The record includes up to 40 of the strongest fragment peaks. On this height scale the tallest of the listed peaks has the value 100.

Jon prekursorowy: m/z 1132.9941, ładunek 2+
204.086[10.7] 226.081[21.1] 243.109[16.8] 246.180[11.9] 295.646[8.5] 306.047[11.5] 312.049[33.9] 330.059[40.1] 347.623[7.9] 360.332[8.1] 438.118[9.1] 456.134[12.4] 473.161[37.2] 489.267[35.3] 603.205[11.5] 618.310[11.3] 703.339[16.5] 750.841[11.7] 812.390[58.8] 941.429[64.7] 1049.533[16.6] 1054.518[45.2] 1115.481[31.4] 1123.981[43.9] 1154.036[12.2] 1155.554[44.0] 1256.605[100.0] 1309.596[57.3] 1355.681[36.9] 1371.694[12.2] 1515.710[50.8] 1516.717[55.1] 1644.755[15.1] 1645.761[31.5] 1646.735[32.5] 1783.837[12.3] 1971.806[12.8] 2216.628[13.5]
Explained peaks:
- 246.180: y2
- 489.267: y4
- 618.310: y5
- 812.390: y7
- 941.429: y8
- 1054.518: y9
- 1155.554: y10
- 1256.605: y11
- 1355.681: y12
- 1515.710: y13
- 1644.755: y14
- 243.109: b2
- 473.161: b4
- 226.081: b2-NH3
- 456.134: b4-NH3
- 603.205: b5-NH3
- 1123.981: precursor-NH3^2+
- 1516.717: y13 iso1
- 1645.761: y14 iso1
Proposed sequence: NQDDFEC[Carbamidomethyl]VTTLEGHENEVK at M+1 (good, 90%)
Modifications: carbamidomethylation on C7
Elemental formula: C93H142N26O38S
Monoisotopic mass: 2262.9699 Da
Backbone bonds with an ion: 13 of 18
Source protein: Probable cytosolic iron-sulfur protein assembly protein CIAO1 (CIAO1, O76071)
Position in protein: 91-109
Measured neutral mass: 2263.974 Da (M+1 peak)
Residues whose order the peaks leave open: N1-Q2, G13-H14, N16-E17, V18-K19

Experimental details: Biological source: Homo sapiens. Sample details: material: cell lysate tryptic digest; method: 1D RP UHPLC-MS/MS, 360 min gradient. Proteins were digested with trypsin. Fragmented using HCD.